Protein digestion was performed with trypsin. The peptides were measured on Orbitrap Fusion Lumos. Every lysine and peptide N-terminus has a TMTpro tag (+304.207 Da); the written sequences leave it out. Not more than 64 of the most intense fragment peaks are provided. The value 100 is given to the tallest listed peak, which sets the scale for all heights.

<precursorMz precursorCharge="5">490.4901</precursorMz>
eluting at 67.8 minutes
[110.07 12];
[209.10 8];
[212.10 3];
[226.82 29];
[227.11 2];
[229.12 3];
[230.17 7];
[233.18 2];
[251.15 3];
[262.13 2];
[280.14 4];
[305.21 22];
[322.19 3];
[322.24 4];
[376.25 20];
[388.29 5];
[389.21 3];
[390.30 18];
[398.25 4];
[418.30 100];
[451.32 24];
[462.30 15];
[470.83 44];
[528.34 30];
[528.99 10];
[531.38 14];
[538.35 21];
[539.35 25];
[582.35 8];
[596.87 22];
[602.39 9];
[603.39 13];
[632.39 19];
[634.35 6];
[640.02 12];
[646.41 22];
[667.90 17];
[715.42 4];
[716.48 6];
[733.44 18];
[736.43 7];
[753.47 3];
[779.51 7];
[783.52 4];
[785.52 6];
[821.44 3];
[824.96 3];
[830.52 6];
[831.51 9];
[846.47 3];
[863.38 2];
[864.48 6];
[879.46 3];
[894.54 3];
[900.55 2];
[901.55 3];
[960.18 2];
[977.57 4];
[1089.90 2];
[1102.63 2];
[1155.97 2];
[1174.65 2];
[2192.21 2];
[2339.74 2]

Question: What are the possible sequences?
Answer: IIDSMIHAAHN(deam)GKK - 0.99

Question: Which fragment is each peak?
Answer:
b1	418.30
y3++	470.83
y4++	528.34
y1	451.32
b3	646.41
tag ion	305.21
y5++	596.87
y6++	632.39
a1	390.30
b4	733.44
y7++	667.90
b2	531.38
y12+++	640.02
imm(H)	110.07
y9+++	528.99
int. HA	209.10
y8++	736.43
b5	864.48
y5+++	398.25
int. HAA	280.14
b6	977.57
int. IHA	322.19
int. ID	229.12
int. IH	251.15
b5-H2O	846.47

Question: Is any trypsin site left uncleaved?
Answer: 1 found, after K13.

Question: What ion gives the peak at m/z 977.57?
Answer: Ion: b6. m/z: 977.57. Corresponds to the first 6 residues (IIDSMI), charge 1+.

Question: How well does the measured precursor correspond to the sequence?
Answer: We calculate m/z 490.4901, so the error is 0.0 ppm.

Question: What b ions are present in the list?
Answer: b1, b2, b3, b4, b5 and b6.